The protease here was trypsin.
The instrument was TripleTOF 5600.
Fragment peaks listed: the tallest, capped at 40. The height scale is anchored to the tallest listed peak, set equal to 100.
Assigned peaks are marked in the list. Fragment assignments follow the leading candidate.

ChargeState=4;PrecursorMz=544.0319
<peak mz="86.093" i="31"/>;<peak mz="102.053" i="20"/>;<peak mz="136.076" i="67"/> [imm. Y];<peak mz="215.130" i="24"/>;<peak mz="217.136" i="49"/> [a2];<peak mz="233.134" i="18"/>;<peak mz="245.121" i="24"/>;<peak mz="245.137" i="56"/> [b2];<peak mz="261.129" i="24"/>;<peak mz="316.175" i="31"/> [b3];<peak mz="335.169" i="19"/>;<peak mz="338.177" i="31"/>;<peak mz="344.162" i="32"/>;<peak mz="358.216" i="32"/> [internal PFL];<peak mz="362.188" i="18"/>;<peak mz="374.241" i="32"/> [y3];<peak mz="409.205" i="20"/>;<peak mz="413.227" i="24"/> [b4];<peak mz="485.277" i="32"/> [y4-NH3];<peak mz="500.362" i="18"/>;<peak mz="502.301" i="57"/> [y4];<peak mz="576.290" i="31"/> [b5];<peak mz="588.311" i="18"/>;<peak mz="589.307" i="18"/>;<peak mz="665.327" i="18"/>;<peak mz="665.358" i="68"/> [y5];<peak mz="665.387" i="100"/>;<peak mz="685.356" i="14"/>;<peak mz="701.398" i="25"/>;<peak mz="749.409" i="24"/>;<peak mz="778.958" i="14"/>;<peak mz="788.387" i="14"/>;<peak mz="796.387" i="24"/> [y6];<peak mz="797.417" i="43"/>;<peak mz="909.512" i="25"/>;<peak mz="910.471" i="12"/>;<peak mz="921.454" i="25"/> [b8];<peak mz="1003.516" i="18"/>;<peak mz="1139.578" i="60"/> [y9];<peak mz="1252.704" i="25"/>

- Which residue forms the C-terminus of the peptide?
  The residue is lysine (K).

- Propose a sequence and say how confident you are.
    LMAPYTPFLTELMYQNLK (prob. 99%)

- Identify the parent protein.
  Isoleucine--tRNA ligase, cytoplasmic (IARS1, P41252), residues 768 to 785.

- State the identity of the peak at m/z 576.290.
  The peak at m/z 576.290 comes from b5, that is, the first 5 residues (LMAPY), charge 1+.